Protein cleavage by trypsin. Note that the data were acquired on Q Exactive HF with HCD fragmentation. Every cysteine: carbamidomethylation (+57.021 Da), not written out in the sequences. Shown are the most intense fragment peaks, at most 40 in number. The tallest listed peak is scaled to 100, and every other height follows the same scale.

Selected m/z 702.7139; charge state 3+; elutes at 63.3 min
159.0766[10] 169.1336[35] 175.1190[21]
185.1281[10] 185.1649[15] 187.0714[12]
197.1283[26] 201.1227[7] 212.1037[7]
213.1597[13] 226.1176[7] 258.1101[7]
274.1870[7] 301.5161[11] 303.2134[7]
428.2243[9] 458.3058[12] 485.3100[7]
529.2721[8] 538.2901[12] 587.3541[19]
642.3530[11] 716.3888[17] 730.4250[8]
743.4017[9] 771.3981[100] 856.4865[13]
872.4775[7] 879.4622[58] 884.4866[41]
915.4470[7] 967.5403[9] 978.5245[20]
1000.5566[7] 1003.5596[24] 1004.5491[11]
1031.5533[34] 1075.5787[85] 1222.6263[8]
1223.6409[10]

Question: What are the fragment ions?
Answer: {"y1": 175.1190, "y2": 274.1870, "y4": 458.3058, "y5": 587.3541, "y6": 716.3888, "y7": 879.4622, "y8": 978.5245, "y9": 1075.5787, "y9++": 538.2901, "y10": 1222.6263, "b4": 428.2243, "b5": 529.2721, "b6": 642.3530, "b7": 771.3981, "b8": 884.4866, "b9": 1031.5533, "a7": 743.4017, "a8": 856.4865, "a9": 1003.5596, "int(PV-CO)": 169.1336, "int(LA)": 185.1281, "int(PV)": 197.1283}

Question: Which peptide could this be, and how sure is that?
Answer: {"VRGDTIEIFPVYEELAVR": "99%"}

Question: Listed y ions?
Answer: y1, y2, y4, y5, y6, y7, y8, y9 and y10.

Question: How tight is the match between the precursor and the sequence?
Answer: Calculated m/z 702.7125 implies an error of +2.0 ppm.

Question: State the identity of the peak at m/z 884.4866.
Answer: m/z: 884.4866 | Ion: b8 | Description: the first 8 residues (VRGDTIEI), charge 1+